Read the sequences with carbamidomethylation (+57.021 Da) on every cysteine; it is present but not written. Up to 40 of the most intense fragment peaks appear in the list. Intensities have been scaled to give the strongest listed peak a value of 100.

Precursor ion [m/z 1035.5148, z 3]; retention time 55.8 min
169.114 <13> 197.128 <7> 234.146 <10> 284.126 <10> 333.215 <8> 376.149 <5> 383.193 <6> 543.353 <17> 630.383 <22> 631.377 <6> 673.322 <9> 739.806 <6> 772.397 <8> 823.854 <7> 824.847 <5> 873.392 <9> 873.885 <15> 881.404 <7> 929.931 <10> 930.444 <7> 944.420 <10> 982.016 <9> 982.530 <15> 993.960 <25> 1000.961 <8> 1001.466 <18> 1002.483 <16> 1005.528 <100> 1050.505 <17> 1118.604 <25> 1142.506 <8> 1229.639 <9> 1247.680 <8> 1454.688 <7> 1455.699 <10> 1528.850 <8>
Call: VPADCSVEFHPHGGSPAIQLPYDSPLVSK
Estimated confidence: 90%
Mods: only the fixed ones
Molecular formula: C139H210N36O43S
Monoisotopic mass: 3103.5073 Da
Precursor error: +4.9 ppm
Matched intensity: 69%
Protein: Peptidase, M20/M25/M40 family (BruAb1_0118, Q57FQ0)
Position in protein: 364-392
Taxon: Brucella abortus
Measured neutral mass: 3103.523 Da
Order not fixed by the main ion series: A3-D4, C5-H10, P11-A17, P21-D23, P25-L26, S28-K29
Ion assignments: 234.146 = y2, 333.215 = y3, 543.353 = y5, 630.383 = y6, 1005.528 = y9, 1118.604 = y10, 982.016 = y19^2, 1454.688 = y27^2, 1002.483 = y28^3, 197.128 = b2, 383.193 = b4, 1142.506 = b10, 873.392 = b17^2, 929.931 = b18^2, 993.960 = b19^2, 1050.505 = b20^2, 1229.639 = y11-17, 284.126 = int. PAD, 376.149 = int. PYD, 673.322 = int. PYDSPL

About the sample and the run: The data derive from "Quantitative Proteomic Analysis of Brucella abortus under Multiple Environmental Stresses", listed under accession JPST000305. The sample was prepared from Brucella abortus. Experimental condition: strain: 104-M; material: cells. Proteolysis was carried out with trypsin. The mass spectrometer was Q Exactive.